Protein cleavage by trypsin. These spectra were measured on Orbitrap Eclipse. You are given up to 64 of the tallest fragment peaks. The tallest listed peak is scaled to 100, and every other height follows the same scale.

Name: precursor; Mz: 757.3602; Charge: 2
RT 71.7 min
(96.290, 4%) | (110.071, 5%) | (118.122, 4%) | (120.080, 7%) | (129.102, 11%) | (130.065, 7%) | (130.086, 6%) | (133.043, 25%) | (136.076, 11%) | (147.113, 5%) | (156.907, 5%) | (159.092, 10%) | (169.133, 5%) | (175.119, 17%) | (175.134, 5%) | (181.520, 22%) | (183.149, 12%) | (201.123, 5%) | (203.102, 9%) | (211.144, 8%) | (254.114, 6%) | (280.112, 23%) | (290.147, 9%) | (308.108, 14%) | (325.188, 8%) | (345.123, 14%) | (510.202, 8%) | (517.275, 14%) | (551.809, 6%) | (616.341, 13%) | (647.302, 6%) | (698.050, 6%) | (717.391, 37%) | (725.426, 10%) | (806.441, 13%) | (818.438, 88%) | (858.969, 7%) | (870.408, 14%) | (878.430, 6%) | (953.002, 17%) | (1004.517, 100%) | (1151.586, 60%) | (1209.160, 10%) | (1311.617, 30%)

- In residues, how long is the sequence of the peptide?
  It contains 12 residues.

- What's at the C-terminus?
  That is arginine (R).

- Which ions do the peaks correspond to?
  imm F 120.080; imm C(cam) 133.043; imm W 159.092; y1 175.119; internal TV 201.123; b2 203.102; internal C[Carbamidomethyl]F-CO 280.112; y2 290.147; internal C[Carbamidomethyl]F 308.108; b3-H2O 345.123; b4 510.202; y4 517.275; y5 616.341; y10-H2O²⁺ 647.302; y6 717.391; y7 818.438; y8 1004.517; y9 1151.586; y10 1311.617

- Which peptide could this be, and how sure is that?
  TTC[Carbamidomethyl]FWTTVQVDR
Estimated probability: 99%
Other candidates: n/a

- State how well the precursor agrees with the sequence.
  Calc. m/z 757.3588, error +1.8 ppm.

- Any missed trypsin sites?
  None present.

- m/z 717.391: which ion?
  Peak at m/z 717.391, assigned y6: the last 6 residues (TVQVDR), charge 1+.